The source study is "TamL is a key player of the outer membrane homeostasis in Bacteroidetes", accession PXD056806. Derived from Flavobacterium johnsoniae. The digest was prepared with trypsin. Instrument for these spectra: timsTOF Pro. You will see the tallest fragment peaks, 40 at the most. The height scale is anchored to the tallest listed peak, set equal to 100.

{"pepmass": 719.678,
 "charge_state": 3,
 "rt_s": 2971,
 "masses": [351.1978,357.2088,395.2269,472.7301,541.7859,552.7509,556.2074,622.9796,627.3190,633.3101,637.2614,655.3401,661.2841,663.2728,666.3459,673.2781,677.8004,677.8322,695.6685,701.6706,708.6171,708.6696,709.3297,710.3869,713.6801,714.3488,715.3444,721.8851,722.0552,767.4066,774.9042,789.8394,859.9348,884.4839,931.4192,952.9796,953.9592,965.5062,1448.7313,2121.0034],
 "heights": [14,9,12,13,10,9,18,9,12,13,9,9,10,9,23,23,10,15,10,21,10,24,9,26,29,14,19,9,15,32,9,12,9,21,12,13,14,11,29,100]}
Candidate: ENGKVVTGVNTDDNGDFTFK
Match confidence: 60%
Neutral mass: 2156.012 Da
Peak assignments:
* 767.41 = b8-H2O
* 713.68 = prec-H2O+++
* 710.39 = b7-H2O
* 884.48 = b9
* 714.35 = y6
* 395.23 = y3
* 541.79 = b11-NH3++
* 677.80 = y12-H2O++
* 637.26 = y11++